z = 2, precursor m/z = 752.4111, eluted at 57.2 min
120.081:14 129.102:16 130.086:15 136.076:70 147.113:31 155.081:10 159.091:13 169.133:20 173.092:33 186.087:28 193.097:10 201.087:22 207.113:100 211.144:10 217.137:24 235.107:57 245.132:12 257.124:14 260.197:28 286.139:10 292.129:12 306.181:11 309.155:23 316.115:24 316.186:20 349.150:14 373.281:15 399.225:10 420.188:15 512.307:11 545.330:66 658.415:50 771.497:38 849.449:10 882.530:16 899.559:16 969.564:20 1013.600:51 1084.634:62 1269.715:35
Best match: AYGQANQLLGDIIK
Probability: 0.99
Modifications: none | Elemental formula: C67H110N18O21 | Monoisotopic mass: 1502.8093 Da | Error: -1.1 ppm | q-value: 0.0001 | Source protein: Pyruvate carboxylase (PSYICH_LOCUS11609, A0A9P0CYZ9) | Position in protein: 899-912 | Precursor neutral mass: 1502.808 Da
Ion assignments:
m/z 129.102: y1-H2O
m/z 130.086: y1-NH3
m/z 136.076: immonium Y
m/z 147.113: y1
m/z 186.087: int. GQ
m/z 207.113: a2
m/z 235.107: b2
m/z 257.124: int. GQA
m/z 260.197: y2
m/z 286.139: int. LGD
m/z 292.129: b3
m/z 349.150: int. YGQ
m/z 373.281: y3
m/z 399.225: int. LLGD
m/z 420.188: b4
m/z 545.330: y5
m/z 658.415: y6
m/z 771.497: y7
m/z 882.530: y8-NH3
m/z 899.559: y8
m/z 1013.600: y9
m/z 1084.634: y10
m/z 1269.715: y12

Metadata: Sample organism: Psylliodes chrysocephalus. The sample: material: whole body, adult females (pool of 4). Proteins were digested with trypsin. Note that the data were acquired on Q Exactive with HCD fragmentation.